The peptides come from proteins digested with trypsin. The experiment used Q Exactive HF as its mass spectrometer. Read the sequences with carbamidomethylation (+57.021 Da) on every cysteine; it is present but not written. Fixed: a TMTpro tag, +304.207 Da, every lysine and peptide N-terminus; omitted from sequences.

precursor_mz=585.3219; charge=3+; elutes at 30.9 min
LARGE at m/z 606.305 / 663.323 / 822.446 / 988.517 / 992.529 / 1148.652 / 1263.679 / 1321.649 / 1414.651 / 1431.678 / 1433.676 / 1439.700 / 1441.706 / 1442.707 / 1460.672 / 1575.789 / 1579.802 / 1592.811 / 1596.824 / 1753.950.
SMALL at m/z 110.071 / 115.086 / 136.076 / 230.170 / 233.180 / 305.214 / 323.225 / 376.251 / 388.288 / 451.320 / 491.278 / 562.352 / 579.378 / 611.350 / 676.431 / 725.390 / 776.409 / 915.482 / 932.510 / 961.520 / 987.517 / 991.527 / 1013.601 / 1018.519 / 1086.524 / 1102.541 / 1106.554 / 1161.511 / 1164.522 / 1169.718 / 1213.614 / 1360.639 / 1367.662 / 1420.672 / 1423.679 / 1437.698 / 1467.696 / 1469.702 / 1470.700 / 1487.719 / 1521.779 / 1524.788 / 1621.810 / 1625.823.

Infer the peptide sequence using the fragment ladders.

The neutral mass calculated from the precursor m/z 585.3219 and charge 3+ is 1752.944 Da.

For the y series, read from the C-terminus and start from water plus a proton (19.018):
y1 451.320: +432.302 = K(+304.21)
y2 611.350: +160.030 = C(+57.02)
y3 725.390: +114.040 = N
y4 822.446: +97.056 = P
y 1148.652: +326.206 = a gap (residues unknown)
y 1263.679: +115.027 = D
Last y ion to whole peptide (MH+): 490.27 = a gap (could be W, or A + D, or E + G, after taking off the terminal +304.21, in either order)

b ladder, read from the N-terminal end, beginning with a proton (1.007):
b1 376.251: +375.244 = A with the terminal +304.21
b2 491.278: +115.027 = D
b3 606.305: +115.027 = D
b4 663.323: +57.018 = G
b5 776.409: +113.086 = L/I
b6 932.510: +156.101 = R

The matching peptide is ADDGLRPNCK; 1752.944 Da is its calculated mass. These steps cannot tell L from I.

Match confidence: very high, 99%
Labelled peaks:
tag ion 305.214
b1 376.251
y1 451.320
b2 491.278
b3 606.305
y2 611.350
b4 663.323
y3 725.390
b5 776.409
y4 822.446
b6-NH3 915.482
b6 932.510
y5-NH3 961.520
y7 1148.652
y8 1263.679
precursor 1753.950